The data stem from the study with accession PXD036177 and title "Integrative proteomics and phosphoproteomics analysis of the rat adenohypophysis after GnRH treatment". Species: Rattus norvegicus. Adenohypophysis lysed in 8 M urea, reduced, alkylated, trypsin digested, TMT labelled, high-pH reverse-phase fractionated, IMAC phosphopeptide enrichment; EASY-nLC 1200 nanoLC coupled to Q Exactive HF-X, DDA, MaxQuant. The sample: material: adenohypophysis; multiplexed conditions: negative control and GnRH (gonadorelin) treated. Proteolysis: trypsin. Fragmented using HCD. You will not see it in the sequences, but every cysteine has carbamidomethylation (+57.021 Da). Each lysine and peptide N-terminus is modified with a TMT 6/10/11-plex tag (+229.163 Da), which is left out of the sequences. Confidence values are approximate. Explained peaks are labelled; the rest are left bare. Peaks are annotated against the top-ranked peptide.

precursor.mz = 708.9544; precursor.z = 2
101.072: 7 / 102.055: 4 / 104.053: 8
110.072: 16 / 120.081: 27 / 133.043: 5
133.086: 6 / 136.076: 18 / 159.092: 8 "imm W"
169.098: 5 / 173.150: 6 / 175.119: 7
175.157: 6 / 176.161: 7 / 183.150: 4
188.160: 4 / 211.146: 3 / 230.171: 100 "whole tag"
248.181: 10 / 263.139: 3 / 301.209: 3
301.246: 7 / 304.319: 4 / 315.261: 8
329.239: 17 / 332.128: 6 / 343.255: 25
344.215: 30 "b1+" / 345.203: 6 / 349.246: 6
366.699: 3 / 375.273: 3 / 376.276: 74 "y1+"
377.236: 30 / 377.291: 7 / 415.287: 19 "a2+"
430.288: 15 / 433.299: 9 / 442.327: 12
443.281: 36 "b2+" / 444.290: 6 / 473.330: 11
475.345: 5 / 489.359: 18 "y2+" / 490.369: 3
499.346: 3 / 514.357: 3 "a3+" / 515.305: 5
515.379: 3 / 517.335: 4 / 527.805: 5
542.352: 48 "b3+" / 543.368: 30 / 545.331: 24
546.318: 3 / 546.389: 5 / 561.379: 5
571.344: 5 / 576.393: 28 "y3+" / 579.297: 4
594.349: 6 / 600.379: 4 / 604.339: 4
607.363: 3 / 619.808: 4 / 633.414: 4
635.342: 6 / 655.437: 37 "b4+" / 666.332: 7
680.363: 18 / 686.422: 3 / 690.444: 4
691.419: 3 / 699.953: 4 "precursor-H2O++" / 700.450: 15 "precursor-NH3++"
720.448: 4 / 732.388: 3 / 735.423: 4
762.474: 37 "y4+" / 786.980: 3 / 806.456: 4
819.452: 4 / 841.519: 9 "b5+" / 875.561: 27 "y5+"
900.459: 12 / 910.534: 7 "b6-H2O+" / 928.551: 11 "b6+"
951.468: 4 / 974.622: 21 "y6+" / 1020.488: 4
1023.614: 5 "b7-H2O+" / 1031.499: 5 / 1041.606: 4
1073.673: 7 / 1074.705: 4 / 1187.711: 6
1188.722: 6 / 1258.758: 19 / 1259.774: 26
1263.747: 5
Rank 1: NVVIWSIK (prob. 99%)
Chemical formula: C62[13C]8H115N13[15N]2O15; Monoisotopic mass: 1415.8906 Da; Precursor error: +2.6 ppm; Matched intensity: 46%; Cleavages seen: 7 of 7; Residues whose order the peaks leave open: none